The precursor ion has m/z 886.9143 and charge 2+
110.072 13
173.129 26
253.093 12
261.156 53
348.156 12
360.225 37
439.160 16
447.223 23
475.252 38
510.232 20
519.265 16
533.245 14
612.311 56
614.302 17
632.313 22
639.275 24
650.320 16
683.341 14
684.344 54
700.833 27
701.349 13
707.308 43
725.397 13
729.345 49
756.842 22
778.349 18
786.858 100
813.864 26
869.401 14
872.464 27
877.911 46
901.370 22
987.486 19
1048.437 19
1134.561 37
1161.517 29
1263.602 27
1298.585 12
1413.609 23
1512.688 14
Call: SLN(+0.98)GHEFDFIHDVNK
How sure: 99%
Alternative assignments: nothing close
Molecular formula: C79H113N21O26; Theoretical neutral mass: 1771.8166 Da; Mass error: -1.4 ppm; Explained intensity: 80%; Taxon: Homo sapiens; Observed mass: 1771.814 Da; Residues whose order the peaks leave open: S1-L2
Matched peaks:
immonium H 110.072
a2 173.129
int HD 253.093
y2 261.156
y3 360.225
int N(+0.98)GHE 439.160
y4 475.252
b5 510.232
y5 612.311
b6 639.275
y11^2 700.833
b12^2 707.308
y6 725.397
y12^2 729.345
b13^2 756.842
y13-NH3^2 778.349
y13^2 786.858
b14^2 813.864
y7 872.464
precursor-H2O^2 877.911
b8 901.370
y8 987.486
b9 1048.437
y9 1134.561
b10 1161.517
y10 1263.602
b11 1298.585
b12 1413.609
b13 1512.688

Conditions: The sample originates from Homo sapiens. Peptides were fragmented with HCD.